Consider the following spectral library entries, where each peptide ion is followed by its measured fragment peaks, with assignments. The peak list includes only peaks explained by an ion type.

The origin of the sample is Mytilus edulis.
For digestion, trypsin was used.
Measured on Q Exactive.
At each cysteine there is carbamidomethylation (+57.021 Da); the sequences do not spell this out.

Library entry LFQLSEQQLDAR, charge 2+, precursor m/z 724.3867
946.459 : 100.0 y8
120.081 : 78.1 imm(F)
246.156 : 67.9 y2
1059.541 : 64.7 y9
233.164 : 43.3 a2
101.071 : 42.8 imm(Q)
1187.607 : 31.8 y10
389.215 : 27.4 b3
730.381 : 22.9 y6
261.158 : 22.5 b2
175.118 : 22.5 y1
1170.566 : 22.3 y10-NH3
859.424 : 22.0 y7
276.134 : 19.7 internal-FQ
201.124 : 19.4 internal-LS
102.055 : 18.6 imm(E)
602.325 : 17.0 y5
585.299 : 13.9 y5-NH3
361.181 : 11.6 y3
173.128 : 11.0 internal-LS-CO
159.077 : 6.6 internal-DA-CO
474.259 : 6.4 y4
187.070 : 6.2 internal-DA
Confidence: good

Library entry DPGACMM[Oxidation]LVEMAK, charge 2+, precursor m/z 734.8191
270.108 : 100.0 b3
129.102 : 90.2 y1-H2O
213.086 : 60.3 b2
185.092 : 60.0 a2
1064.486 : 49.8 y9-CH4SO
147.112 : 48.5 y1
478.233 : 45.2 y4
341.146 : 34.8 b4
252.097 : 34.2 b3-H2O
130.086 : 31.4 y1-NH3
349.188 : 31.4 y3
218.149 : 28.2 y2
690.385 : 28.2 y6
1193.563 : 24.5 y11-CH4SO iso1
1128.491 : 24.2 y9
904.459 : 23.8 y8-CH4SO
1192.554 : 22.4 y11-CH4SO
968.453 : 22.0 y8
155.081 : 19.9 internal-PG
773.419 : 18.8 y7-CH4SO
439.112 : 17.3 internal-CMM[Oxidation]
313.150 : 17.3 a4
577.299 : 17.2 y5
226.117 : 16.6 internal-PGA
1135.522 : 15.6 y10-CH4SO
501.173 : 15.4 b5
201.123 : 14.5 y2-NH3
892.334 : 14.3 b8
1120.440 : 12.5 b10
1199.515 : 11.8 y10
104.053 : 11.6 imm(M)
386.147 : 11.1 internal-PGAC
460.221 : 10.4 y4-H2O
552.196 : 6.3 internal-CMM[Oxidation]L
133.042 : 6.0 imm(C(cam))
102.055 : 5.8 imm(E)
Confidence: good
Other possibilities: DPGACM[Oxidation]MLVEMAK - speculative

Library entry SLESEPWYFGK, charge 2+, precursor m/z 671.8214
173.129 : 100.0 a2
797.399 : 38.5 y6
201.124 : 34.7 b2
136.076 : 32.7 imm(Y)
284.139 : 21.7 internal-PW
514.267 : 21.5 y4
351.203 : 19.6 y3
204.135 : 14.0 y2
447.203 : 13.3 internal-PWY
129.102 : 12.6 y1-H2O
1142.519 : 11.7 y9
1013.476 : 10.9 y8
199.072 : 10.0 internal-ES-H2O
120.081 : 9.1 imm(F)
102.055 : 8.6 imm(E)
256.145 : 8.3 internal-PW-CO
217.082 : 7.3 internal-ES
399.199 : 6.3 y6^2
700.345 : 6.3 y5
183.113 : 5.8 b2-H2O
330.168 : 5.6 b3
147.113 : 5.4 y1
159.092 : 5.0 imm(W)
1124.506 : 4.0 y9-H2O
594.270 : 4.0 internal-PWYF
186.124 : 3.9 y2-H2O
130.086 : 3.1 y1-NH3
908.428 : 3.1 y7-H2O
926.437 : 2.9 y7
Confidence: firm

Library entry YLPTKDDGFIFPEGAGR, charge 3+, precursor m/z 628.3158
586.293 : 100.0 y6
136.075 : 54.0 imm(Y)
733.359 : 44.1 y7
249.159 : 32.2 a2
360.198 : 29.0 y4
293.650 : 25.4 y6^2
489.240 : 23.2 y5
171.112 : 18.0 internal-PT-CO
175.118 : 17.3 y1
846.443 : 17.0 y8
1280.582 : 11.4 y12
199.108 : 10.5 internal-PT
1050.526 : 9.4 y10
1037.493 : 9.0 b9
367.180 : 8.5 y7^2
277.154 : 7.2 b2
327.202 : 7.0 internal-PTK
227.102 : 7.0 internal-PE
803.892 : 6.5 y15^2
Confidence: firm

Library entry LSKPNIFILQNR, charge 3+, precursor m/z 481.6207
120.080 : 100.0 imm(F)
530.303 : 99.1 y4
643.386 : 78.8 y5
417.219 : 36.8 y3
790.454 : 34.5 y6
212.102 : 32.3 internal-PN
175.118 : 25.3 y1
325.186 : 25.3 internal-PNI
653.395 : 22.6 b6
1114.638 : 15.6 y9
272.134 : 13.9 y2-NH3
400.192 : 12.5 y3-NH3
199.180 : 10.7 internal-IL-CO
540.311 : 10.7 b5
800.462 : 9.7 b7
173.128 : 9.2 a2
635.384 : 9.1 b6-H2O
289.161 : 9.1 y2
512.320 : 8.5 a5
201.123 : 8.4 b2
903.539 : 7.2 y7
453.282 : 7.1 internal-KPNI
216.133 : 6.8 internal-SK
158.092 : 6.4 y1-NH3
1017.579 : 5.9 y8
242.148 : 5.7 internal-LQ
101.071 : 4.8 imm(Q)
625.397 : 4.5 a6
782.452 : 4.4 b7-H2O
626.363 : 4.4 y5-NH3
227.174 : 4.3 internal-IL
Confidence: firm